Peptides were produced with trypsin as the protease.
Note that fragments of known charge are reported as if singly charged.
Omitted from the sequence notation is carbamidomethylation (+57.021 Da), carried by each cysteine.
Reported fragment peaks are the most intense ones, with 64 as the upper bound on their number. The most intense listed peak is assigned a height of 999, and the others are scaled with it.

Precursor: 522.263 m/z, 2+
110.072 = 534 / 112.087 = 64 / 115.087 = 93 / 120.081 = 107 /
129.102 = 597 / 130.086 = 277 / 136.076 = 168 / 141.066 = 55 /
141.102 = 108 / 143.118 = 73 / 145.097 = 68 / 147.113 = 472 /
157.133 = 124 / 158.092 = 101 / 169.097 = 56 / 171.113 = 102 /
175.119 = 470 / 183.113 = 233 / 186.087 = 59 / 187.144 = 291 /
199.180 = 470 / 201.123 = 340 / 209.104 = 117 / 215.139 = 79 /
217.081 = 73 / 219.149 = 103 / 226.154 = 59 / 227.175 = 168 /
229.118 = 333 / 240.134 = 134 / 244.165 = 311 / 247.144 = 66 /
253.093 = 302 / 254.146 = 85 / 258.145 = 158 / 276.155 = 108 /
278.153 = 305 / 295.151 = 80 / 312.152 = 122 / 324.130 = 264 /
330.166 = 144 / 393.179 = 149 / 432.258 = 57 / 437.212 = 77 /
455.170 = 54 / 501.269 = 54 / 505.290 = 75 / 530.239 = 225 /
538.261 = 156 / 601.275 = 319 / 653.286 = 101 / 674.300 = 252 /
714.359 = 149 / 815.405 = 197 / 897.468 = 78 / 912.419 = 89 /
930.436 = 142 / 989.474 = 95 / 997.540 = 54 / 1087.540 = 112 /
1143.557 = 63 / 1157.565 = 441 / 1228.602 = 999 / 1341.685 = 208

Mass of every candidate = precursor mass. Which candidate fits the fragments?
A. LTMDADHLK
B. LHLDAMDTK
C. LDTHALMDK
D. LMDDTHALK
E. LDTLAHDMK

Answer: E
The number of matched b and y ions is 3 for A, 3 for B, 8 for C, 2 for D and 10 for E.

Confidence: confident, 99%
Explained peaks: 147.113 is y1, 278.153 is y2, 393.179 is y3, 530.239 is y4, 601.275 is y5, 714.359 is y6, 815.405 is y7, 930.436 is y8, 229.118 is b2, 330.166 is b3, 129.102 is y1-H2O, 130.086 is y1-NH3, 912.419 is y8-H2O, 312.152 is b3-H2O, 201.123 is a2, 324.130 is internal-AHD, 437.212 is internal-LAHD, 455.170 is internal-AHDM, 110.072 is immonium H